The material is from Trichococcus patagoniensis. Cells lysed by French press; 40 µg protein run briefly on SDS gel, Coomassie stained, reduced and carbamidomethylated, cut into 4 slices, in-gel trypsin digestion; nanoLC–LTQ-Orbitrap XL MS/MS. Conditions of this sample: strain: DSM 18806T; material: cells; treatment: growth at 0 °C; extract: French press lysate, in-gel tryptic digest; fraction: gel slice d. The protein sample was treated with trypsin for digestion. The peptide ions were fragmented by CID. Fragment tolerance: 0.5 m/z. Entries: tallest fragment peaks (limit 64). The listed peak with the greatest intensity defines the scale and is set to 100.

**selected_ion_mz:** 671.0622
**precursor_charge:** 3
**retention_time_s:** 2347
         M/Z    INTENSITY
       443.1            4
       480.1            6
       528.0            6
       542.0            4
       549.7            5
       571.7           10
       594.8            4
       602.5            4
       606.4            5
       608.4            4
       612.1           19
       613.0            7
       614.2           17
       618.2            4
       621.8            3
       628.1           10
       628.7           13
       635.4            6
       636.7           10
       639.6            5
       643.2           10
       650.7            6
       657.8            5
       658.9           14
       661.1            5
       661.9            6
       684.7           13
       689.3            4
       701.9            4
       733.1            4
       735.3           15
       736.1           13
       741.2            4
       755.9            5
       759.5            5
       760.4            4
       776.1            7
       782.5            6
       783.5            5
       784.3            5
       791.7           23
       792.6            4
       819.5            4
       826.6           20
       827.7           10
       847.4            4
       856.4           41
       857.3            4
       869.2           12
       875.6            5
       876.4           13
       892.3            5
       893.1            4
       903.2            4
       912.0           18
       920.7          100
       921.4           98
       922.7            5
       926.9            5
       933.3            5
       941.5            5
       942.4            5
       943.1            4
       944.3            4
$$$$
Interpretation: AVEELTLISGQKPVITLAK at M+1 40% or AVEELTLISGQ[Deamidated]KPVITLAK 35%
The extra dalton could be deamidation or an isotope peak.
Marked peaks (first sequence):
b5	542.0
y11²⁺ or b11²⁺	571.7
y17³⁺	614.2
y12²⁺	628.1
b6	643.2
y13²⁺	684.7
y14²⁺	735.3
y7	741.2
y15²⁺	791.7
y16²⁺	856.4
b8 or y8	869.2
y17²⁺	920.7